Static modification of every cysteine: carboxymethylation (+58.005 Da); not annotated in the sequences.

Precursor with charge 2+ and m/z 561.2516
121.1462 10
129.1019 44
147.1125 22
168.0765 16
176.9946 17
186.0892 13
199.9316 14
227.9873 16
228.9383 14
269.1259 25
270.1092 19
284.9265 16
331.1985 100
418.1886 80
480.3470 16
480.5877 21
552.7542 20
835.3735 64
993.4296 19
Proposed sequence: QGTPM[Oxidation]CVPSK
Estimated confidence: very high, 99%
Mods: oxidation on M5
Matched intensity: 73%
Bonds covered: 5 of 9
Organism: Homo sapiens
Fragment assignments: {"129.1019": "y1-H2O", "147.1125": "y1", "168.0765": "b2-H2O", "186.0892": "b2", "269.1259": "b3-H2O", "270.1092": "b3-NH3", "331.1985": "y3", "418.1886": "y7++", "835.3735": "y7", "993.4296": "y9"}

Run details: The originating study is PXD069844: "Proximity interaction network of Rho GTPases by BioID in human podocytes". The sample was prepared from Homo sapiens. Recorded for this sample: material: immortalized podocytes, streptavidin pulldown. The digest was prepared with trypsin. Analysis was carried out on Orbitrap Fusion.